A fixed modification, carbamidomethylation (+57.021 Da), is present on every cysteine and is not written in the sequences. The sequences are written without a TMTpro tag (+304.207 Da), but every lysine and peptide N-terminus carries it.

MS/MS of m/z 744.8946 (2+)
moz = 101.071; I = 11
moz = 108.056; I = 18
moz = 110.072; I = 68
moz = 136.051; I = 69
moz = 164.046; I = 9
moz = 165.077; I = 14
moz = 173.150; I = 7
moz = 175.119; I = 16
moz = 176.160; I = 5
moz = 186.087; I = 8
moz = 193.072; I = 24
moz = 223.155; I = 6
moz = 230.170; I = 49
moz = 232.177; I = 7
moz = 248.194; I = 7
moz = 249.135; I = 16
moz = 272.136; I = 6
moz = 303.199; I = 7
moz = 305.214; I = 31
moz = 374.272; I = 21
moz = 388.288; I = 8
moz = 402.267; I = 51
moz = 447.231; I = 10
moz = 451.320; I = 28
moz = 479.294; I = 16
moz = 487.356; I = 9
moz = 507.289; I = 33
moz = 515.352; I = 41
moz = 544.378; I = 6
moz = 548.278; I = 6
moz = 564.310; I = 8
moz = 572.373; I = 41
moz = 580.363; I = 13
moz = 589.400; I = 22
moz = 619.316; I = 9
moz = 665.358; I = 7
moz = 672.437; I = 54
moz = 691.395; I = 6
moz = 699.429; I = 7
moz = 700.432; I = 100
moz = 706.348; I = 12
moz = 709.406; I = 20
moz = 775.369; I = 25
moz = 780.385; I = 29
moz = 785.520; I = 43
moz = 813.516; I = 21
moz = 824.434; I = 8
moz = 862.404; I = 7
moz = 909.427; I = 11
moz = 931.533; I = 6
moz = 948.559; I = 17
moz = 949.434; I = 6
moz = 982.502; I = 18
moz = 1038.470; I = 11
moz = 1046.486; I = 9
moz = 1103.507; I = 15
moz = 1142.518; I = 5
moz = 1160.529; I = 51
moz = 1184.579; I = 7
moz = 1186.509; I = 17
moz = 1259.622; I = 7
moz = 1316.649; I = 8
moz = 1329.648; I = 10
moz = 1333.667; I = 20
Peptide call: W(+15.99)GTDEEK, 90%
Modifications: oxidation on W1 | Molecular formula: C53[13C]14H103N11[15N]4O22 | Precursor error: -0.5 ppm | Share of listed intensity explained: 19% | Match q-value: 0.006 | From protein: Annexin A5 (ANXA5, P08758) | Neutral mass: 1487.775 Da | Residues the ladder does not order: none
Peaks accounted for:
tag ion 305.214
y_1 451.320
a_1 479.294
b_1 507.289
b_2 564.310
y_2 580.363
b_3 665.358
y_3-18 691.395
y_3 709.406
b_4 780.385
y_4 824.434
b_5 909.427
y_6 982.502
b_6 1038.470

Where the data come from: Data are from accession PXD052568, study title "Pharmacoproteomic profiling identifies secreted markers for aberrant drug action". The biological source of the sample is Homo sapiens. Sample details: strain: HepaRG. The proteins were cleaved with trypsin.